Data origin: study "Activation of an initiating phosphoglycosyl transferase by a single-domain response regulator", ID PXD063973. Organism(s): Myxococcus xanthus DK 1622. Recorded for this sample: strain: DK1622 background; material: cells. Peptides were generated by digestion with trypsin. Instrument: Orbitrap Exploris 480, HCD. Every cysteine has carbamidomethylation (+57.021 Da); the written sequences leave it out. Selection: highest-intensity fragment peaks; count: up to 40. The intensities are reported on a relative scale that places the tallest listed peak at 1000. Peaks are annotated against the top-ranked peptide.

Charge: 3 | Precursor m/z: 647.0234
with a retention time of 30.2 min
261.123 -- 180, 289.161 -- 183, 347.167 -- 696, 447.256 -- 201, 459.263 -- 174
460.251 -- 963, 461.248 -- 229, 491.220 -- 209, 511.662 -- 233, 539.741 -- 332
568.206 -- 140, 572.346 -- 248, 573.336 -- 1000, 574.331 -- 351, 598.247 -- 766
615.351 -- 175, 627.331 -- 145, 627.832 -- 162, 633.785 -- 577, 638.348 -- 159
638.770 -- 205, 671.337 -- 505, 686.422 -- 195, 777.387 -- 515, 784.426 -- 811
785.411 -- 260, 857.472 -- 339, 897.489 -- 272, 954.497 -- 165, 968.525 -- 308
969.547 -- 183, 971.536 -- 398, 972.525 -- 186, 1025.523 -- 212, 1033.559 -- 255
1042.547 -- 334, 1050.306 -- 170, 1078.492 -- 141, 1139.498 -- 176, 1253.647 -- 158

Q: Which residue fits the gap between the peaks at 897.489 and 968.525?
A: The step is 71.036; alanine (A) has residue mass 71.037 and matches it.

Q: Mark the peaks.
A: 347.17 is y3; 460.25 is y4; 573.34 is y5; 627.33 is b12^2; 627.83 is b12^2 M+1; 671.34 is b6; 686.42 is y6; 784.43 is b7; 857.47 is y8; 897.49 is b8; 954.50 is y9-17; 968.53 is b9; 971.54 is y9; 1025.52 is y10-17; 1042.55 is y10; 1253.65 is b12

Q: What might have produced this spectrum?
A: NKEGLELLANGNIILN(deam)GR 0.95

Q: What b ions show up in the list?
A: b6, b7, b8, b9 and b12.